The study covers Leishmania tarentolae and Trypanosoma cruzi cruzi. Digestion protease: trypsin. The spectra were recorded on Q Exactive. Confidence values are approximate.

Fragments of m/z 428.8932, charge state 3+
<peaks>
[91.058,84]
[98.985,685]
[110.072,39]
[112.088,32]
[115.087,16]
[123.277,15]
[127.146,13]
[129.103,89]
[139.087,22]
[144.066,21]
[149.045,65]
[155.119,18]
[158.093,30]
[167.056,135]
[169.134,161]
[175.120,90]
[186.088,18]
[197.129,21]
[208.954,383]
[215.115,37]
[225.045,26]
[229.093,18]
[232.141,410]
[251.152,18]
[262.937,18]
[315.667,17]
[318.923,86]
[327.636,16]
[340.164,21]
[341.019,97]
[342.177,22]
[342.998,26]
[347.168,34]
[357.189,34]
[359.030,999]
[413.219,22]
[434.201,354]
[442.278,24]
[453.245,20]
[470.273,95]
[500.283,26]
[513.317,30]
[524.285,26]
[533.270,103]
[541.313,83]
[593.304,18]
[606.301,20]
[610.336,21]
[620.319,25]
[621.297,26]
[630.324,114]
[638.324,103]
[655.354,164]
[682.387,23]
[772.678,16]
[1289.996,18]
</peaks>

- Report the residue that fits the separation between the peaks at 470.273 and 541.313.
  The separation is 71.040, consistent with alanine (A) at residue mass 71.037.

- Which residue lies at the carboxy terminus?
  Residue: arginine (R).

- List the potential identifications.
  KNNIANPVSN(deam)GR
Posterior probability: 0.99

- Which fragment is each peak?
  {"y1": 175.120, "y2": 232.141, "y3": 347.168, "y4": 434.201, "y5": 533.270, "y6": 630.324, "y6²⁺": 315.667, "b3": 357.189, "b4": 470.273, "b5": 541.313, "b6": 655.354, "y1-NH3": 158.093, "y2-NH3": 215.115, "b3-NH3": 340.164, "b4-NH3": 453.245, "b5-NH3": 524.285, "b6-NH3": 638.324, "a4": 442.278, "a5": 513.317, "int. NNI": 342.177, "int. NNIA": 413.219, "imm. R-NH3": 112.088}

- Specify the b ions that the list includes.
  b3, b4, b5 and b6.

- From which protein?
  Uncharacterized protein (LtaPh_3032500, A0A640KPI4, Leishmania tarentolae), residues 371 to 382.